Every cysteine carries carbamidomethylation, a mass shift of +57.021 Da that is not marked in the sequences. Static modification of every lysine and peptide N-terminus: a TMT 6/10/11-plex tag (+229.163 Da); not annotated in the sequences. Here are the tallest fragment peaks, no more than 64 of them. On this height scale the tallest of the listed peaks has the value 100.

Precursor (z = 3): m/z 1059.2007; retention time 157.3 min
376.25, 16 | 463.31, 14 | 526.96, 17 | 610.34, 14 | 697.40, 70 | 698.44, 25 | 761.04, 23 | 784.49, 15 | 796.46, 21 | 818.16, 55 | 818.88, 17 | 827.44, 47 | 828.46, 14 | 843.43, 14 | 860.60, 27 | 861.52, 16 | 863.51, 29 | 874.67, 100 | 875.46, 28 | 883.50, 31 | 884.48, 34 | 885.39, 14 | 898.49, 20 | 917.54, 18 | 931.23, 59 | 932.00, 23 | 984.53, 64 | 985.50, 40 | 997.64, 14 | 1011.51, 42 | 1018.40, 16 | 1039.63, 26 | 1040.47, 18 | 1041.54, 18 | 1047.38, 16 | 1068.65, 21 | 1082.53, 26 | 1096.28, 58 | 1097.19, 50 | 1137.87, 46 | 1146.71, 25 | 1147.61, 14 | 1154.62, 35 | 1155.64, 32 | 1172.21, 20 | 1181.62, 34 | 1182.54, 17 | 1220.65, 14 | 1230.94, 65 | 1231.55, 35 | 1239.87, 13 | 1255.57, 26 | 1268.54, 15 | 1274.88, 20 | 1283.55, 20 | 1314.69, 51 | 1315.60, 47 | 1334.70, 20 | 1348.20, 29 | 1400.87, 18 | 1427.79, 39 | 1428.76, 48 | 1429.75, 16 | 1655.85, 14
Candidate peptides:
#1 ADQELMTYSHDNIICGITSVSFSK isolated at M+1 (confidence 55%)
#2 ADQELMTYSHDN[Deamidated]IICGITSVSFSK (confidence 30%)
Fragment ions for the leading candidate: 376.25 y(1), 463.31 y(2), 610.34 y(3), 697.40 y(4), 796.46 y(5), 883.50 y(6), 984.53 y(7), 1154.62 y(9), 1314.69 y(10), 1427.79 y(11), 997.64 y(16)^2+, 917.54 b(6), 1018.40 b(7), 1181.62 b(8), 1268.54 b(9), 761.04 b(11)^2+, 818.16 b(12)^2+, 874.67 b(13)^2+, 931.23 b(14)^2+, 1039.63 b(16)^2+, 1096.28 b(17)^2+, 1146.71 b(18)^2+, 1239.87 b(20)^2+, 1283.55 b(21)^2+, 698.44 y(4) M+1, 985.50 y(7) M+1, 1182.54 b(8) M+1, 1315.60 y(10) M+1

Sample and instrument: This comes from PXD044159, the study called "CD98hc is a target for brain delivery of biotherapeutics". The origin of the sample is Homo sapiens. Protease: trypsin. Instrument: Orbitrap Fusion, CID. Fragment tolerance: 0.5 m/z.